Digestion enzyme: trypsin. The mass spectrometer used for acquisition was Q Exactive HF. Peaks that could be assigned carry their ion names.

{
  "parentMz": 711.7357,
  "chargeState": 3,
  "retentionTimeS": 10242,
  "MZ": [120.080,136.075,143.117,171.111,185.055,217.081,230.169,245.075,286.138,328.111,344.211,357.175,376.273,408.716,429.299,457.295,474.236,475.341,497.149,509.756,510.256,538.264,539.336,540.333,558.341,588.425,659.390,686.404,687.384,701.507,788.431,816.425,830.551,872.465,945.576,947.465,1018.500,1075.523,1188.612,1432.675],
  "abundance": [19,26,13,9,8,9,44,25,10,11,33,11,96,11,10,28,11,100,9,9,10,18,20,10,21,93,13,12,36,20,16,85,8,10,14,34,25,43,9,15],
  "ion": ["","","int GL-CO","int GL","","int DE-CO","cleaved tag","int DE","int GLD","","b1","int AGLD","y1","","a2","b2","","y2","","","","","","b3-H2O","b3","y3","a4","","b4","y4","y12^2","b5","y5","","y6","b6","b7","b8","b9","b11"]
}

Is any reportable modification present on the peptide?
Yep: a TMT 6/10/11-plex tag on the N-terminus and a TMT 6/10/11-plex tag on K15.

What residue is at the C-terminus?
Lysine, written K.

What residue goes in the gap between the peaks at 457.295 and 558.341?
For a gap of 101.046, the match is threonine (T), with residue mass 101.048.

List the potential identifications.
[TMT6plex]-NLTEEMAGLDEIIVK[TMT6plex] (high)

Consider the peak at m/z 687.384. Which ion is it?
m/z 687.384: b4, the first 4 residues (NLTE), charge 1+.

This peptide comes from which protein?
Myosin-7 (Myh7, Q91Z83, Mus musculus), residues 977 to 991 (not unique: other genes encoding it, 2).